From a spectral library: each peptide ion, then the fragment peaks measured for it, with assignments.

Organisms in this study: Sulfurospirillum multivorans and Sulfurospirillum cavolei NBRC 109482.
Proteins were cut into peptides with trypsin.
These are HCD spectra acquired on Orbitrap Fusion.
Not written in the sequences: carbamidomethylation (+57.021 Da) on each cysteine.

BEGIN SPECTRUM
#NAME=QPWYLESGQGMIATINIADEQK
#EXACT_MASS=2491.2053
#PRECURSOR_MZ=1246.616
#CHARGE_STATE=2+
Peak	M/Z	Relative	assignment
1	110.071	77
2	120.081	85
3	129.102	181	y1-H2O
4	136.076	137	immonium Y
5	147.113	103	y1
6	159.092	163	immonium W
7	173.450	380
8	173.454	999
9	175.119	83
10	201.123	71
11	208.108	67	b2-H2O
12	215.139	65	TI internal
13	221.128	174
14	228.134	70	IN internal
15	229.118	70
16	249.123	92
17	258.145	84	y2-NH3
18	314.171	90
19	322.155	102
20	386.203	79	y3-H2O
21	395.171	249	b3-NH3
22	404.214	92	y3
23	412.198	80	b3
24	519.242	117	y4
25	530.240	184
26	558.235	253	b4-NH3
27	590.279	248	y5
28	629.325	71
29	671.318	165	b5-NH3
30	703.363	95	y6
31	800.364	73	b6-NH3
32	817.407	248	y7
33	930.492	91	y8
34	1031.537	114	y9
35	1102.572	252	y10
36	1130.497	83
37	1215.661	81	y11
38	1238.107	702	prec-NH3^2
39	1404.725	101
40	1754.856	83
END SPECTRUM
Probability: 99%

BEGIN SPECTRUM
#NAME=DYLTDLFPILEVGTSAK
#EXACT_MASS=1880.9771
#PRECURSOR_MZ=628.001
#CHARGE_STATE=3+
Peak	M/Z	Relative	assignment
1	110.071	68
2	120.081	562	immonium F
3	129.102	164	y1-H2O
4	136.076	192	immonium Y
5	147.113	111	y1
6	147.910	71
7	183.149	375	PI-CO internal
8	187.144	98	LT-CO internal
9	201.123	87	y2-NH3
10	211.144	181	PI internal
11	215.139	136	LT internal
12	217.082	110	TD internal
13	229.118	83	DL internal
14	243.134	109	LE internal
15	251.102	999	a2
16	279.097	462	b2
17	305.182	116	y3
18	312.155	85	LTD-H2O internal
19	324.228	70	PIL internal
20	330.166	379	LTD internal
21	392.181	159	b3
22	406.229	74	y4
23	453.271	123	PILE internal
24	463.251	400	y5
25	475.218	65	b4-H2O
26	477.234	71	TDLF internal
27	493.229	73	b4
28	507.795	321	y10^2
29	562.320	402	y6
30	590.246	85	b5-H2O
31	608.257	99	b5
32	673.352	83	y7-H2O
33	691.363	465	y7
34	721.340	180	b6
35	804.447	806	y8
36	850.399	70	b7-H2O
37	868.410	140	b7
38	917.530	232	y9
39	1014.583	789	y10
40	1162.654	70
END SPECTRUM
Probability: 99%

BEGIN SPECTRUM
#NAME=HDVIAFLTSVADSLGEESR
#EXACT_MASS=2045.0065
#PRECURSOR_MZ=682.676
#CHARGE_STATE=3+
Peak	M/Z	Relative	assignment
1	110.071	198	immonium H
2	120.081	599	immonium F
3	129.102	386
4	136.076	455
5	147.113	156
6	169.133	127
7	173.128	341	SL-CO internal
8	173.450	233
9	173.455	241
10	175.119	210	y1
11	201.123	267	SL internal
12	215.139	151	LT internal
13	217.137	219
14	262.119	147
15	262.151	187	y2
16	270.145	122
17	391.194	122	y3
18	398.721	264	b7^2
19	440.239	145	b8-H2O^2
20	474.750	398
21	483.756	250	b9-H2O^2
22	507.277	133
23	536.283	328	b5
24	577.258	816	y5
25	608.325	372
26	690.342	242	y6
27	707.393	177
28	777.374	460	y7
29	790.898	154
30	791.398	173	y15^2
31	796.436	292	b7
32	865.463	170
33	892.400	532	y8
34	948.494	173
35	963.438	999	y9
36	966.505	237	b9-H2O
37	980.489	122
38	1062.507	195	y10
39	1120.547	122
40	1149.538	162	y11
END SPECTRUM
Probability: 99%

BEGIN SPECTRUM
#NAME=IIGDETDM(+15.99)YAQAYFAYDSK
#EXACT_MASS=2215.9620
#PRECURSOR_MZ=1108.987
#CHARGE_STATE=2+
Peak	M/Z	Relative	assignment
1	110.071	162
2	120.081	142	immonium F
3	129.102	222	y1-H2O
4	136.076	207	immonium Y
5	147.113	144	y1
6	173.451	999
7	173.456	158
8	175.119	205
9	199.180	645	a2
10	215.139	136
11	227.175	274	b2
12	234.145	429	y2
13	349.172	447	y3
14	415.183	155	IGDE internal
15	496.288	178
16	506.272	127
17	512.235	532	y4
18	524.284	208
19	579.324	186
20	583.272	564	y5
21	595.320	467
22	708.405	311
23	730.342	521	y6
24	777.426	132
25	795.438	166
26	816.957	148
27	890.511	244
28	893.404	425	y7
29	964.442	450	y8
30	991.460	178
31	1092.499	271	y9
32	1100.542	370
33	1163.539	395	y10
34	1310.575	368
35	1326.599	182	y11
36	1423.661	154
37	1510.693	391
38	1623.775	231
39	1692.882	194
40	1694.800	186
END SPECTRUM
Probability: 99%

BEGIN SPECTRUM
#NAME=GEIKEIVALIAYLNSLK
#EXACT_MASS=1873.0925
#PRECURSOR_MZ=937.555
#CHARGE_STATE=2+
Peak	M/Z	Relative	assignment
1	110.071	129
2	120.081	300
3	129.102	821	y1-H2O
4	136.076	267	immonium Y
5	147.113	245	y1
6	173.450	718
7	173.455	999
8	175.119	96
9	187.071	175	b2
10	199.180	117
11	228.134	88	LN internal
12	242.186	219	y2-H2O
13	272.160	89	a3
14	284.197	87	IVA internal
15	300.155	132	b3
16	342.202	122	EIV internal
17	371.229	146	EIK internal
18	399.224	86
19	413.239	108	EIVA internal
20	428.250	158	b4
21	461.272	183	y4
22	539.282	156	b5-H2O
23	541.333	110
24	557.293	404	b5
25	574.356	138	y5
26	577.298	133
27	654.420	89
28	670.378	299	b6
29	737.421	222	y6
30	769.444	216	b7
31	787.980	149	y14^2
32	808.457	423	y7
33	840.484	155	b8
34	921.541	430	y8
35	953.567	220	b9
36	1034.625	377	y9
37	1105.662	509	y10
38	1204.730	571	y11
39	1317.816	246	y12
40	1446.858	348	y13
END SPECTRUM
Probability: 99%